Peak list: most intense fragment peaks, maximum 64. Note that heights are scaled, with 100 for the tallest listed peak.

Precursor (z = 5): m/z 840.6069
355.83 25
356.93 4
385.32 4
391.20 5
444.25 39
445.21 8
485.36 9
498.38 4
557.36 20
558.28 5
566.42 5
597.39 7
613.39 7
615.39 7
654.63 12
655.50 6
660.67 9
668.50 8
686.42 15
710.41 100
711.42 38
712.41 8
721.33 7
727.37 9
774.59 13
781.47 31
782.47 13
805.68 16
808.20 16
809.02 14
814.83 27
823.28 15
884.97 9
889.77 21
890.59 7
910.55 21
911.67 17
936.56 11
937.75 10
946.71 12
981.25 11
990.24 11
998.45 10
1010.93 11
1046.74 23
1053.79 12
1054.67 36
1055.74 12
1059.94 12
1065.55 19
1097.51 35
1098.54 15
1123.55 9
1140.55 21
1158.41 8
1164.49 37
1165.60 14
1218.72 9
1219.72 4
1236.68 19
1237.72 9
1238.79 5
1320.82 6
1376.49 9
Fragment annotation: 355.83 y5++ | 391.20 y6++ | 485.36 y3 | 613.39 y4 | 710.41 y5 | 711.42 y5 M+1 | 774.59 y13++ | 781.47 y6 | 782.47 y6 M+1 | 884.97 b24+++ | 910.55 y7 | 1097.51 b30+++ | 1140.55 b31+++ | 1320.82 y11 | 1376.49 b25++
Rank 1: NPFNKPNIETGENHN(deam)GQSISNENDVKPISIEAPQFYR [0.30]; alternatively NPFNKPNIETGENHNGQSISNEN(deam)DVKPISIEAPQFYR [0.15]; alternatively N(deam)PFNKPNIETGENHNGQSISNENDVKPISIEAPQFYR [0.10]; alternatively NPFNKPNIETGENHNGQ(deam)SISNENDVKPISIEAPQFYR [0.10]
Same sequence; the site is what is uncertain.

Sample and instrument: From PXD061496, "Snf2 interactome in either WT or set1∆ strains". This one is from Saccharomyces cerevisiae. Experimental condition: material: Snf2-GFP affinity purification; extract: GFP nanobody pull-down, in-gel trypsin digest. The digestion used trypsin. The data come from Orbitrap Fusion. Expect fragment mass errors of up to 0.5 m/z.